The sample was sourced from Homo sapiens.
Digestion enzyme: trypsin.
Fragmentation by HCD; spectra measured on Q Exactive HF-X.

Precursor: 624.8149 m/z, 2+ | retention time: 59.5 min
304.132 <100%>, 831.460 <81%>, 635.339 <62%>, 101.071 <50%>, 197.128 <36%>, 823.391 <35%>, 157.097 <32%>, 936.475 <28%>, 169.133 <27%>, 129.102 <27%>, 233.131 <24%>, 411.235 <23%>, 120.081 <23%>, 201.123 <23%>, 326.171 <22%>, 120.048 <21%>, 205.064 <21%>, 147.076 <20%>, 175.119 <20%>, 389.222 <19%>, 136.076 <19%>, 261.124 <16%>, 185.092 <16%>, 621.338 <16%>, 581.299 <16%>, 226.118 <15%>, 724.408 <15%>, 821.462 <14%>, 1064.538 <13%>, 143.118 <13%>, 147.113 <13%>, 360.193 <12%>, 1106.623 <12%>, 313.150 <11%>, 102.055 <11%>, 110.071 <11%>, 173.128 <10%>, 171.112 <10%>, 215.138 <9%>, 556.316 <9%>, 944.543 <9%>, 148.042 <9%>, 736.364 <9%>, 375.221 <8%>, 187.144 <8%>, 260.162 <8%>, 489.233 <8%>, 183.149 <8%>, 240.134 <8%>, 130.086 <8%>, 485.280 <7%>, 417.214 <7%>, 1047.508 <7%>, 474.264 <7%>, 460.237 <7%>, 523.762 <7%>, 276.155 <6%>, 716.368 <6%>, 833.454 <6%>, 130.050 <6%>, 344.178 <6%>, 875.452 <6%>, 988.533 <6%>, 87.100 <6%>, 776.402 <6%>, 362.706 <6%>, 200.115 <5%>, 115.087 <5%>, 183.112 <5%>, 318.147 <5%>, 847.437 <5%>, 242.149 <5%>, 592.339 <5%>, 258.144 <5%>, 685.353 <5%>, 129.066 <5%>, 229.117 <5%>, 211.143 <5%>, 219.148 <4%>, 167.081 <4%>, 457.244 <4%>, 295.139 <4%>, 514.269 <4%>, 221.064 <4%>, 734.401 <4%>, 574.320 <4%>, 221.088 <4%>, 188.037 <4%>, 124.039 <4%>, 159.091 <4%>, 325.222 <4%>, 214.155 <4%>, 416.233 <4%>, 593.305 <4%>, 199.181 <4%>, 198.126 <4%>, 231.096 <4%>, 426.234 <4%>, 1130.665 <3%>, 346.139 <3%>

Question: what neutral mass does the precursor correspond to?
1247.615 Da [(m/z − 1.00728) × 2].

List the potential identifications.
SPQLSDFGLER
Assignment confidence: high, 99%

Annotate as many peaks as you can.
- imm(Q), 101.071
- imm(E), 102.055
- imm(F), 120.081
- a2, 157.097
- b2-H2O, 167.081
- y1, 175.119
- b2, 185.092
- b3-H2O, 295.139
- b3, 313.150
- b4, 426.234
- y4-NH3, 457.244
- y4, 474.264
- y9-H2O++, 523.762
- y10++, 581.299
- y5, 621.338
- y6, 736.364
- y7, 823.391
- y8, 936.475
- y9-NH3, 1047.508
- y9, 1064.538

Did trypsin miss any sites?
No missed cleavages.

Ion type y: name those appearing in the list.
y1, y4, y5, y6, y7, y8, y9 and y10.

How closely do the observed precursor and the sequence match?
The calculated m/z is 624.8146, so the error is +0.5 ppm.

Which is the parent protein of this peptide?
Spindle and kinetochore-associated protein 3 (SKA3, Q8IX90), residues 155 to 165.